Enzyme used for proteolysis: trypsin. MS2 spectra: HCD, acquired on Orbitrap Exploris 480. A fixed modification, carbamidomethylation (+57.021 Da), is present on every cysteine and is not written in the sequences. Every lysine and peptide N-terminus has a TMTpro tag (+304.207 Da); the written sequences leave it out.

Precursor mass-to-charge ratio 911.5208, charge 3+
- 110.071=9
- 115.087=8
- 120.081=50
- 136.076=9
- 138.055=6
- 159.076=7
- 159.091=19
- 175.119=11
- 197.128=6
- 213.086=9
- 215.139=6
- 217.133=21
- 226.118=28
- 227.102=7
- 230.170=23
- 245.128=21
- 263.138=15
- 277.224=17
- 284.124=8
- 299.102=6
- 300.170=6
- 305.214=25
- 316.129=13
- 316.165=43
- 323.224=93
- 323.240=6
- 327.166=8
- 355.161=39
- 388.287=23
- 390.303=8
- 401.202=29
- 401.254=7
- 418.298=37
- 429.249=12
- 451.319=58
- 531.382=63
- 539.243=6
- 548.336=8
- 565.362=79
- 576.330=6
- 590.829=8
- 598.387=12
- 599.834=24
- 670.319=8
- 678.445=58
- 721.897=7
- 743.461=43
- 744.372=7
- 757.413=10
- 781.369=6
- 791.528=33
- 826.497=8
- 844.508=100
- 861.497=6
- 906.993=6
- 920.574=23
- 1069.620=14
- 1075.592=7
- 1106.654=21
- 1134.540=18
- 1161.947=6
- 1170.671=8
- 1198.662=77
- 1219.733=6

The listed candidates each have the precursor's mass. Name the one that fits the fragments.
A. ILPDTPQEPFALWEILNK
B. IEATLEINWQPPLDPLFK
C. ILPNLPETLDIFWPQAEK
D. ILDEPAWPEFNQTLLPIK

Candidate A.

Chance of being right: 99%
Peak identities: 844.508 b5; 565.362 y2; 1198.662 b8; 531.382 b2; 678.445 y3; 451.319 y1; 120.081 F immonium; 316.165 internal PFA; 743.461 b4; 355.161 internal PQE; 418.298 b1; 791.528 y4; 226.118 internal PQ; 305.214 cleaved tag; 920.574 y5; 1106.654 y6; 245.128 internal PF; 217.133 internal PF-CO; 159.091 W immonium; 1069.620 b7; 316.129 internal WE; 429.249 internal PFAL; 213.086 internal PD; 826.497 b5-H2O; 670.319 internal PQEPFA; 548.336 y2-NH3; 1170.671 a8; 390.303 a1; 327.166 internal TPQ; 744.372 internal PFALWE; 227.102 internal EP; 1219.733 y7; 539.243 internal PDTPQ; 300.170 internal LW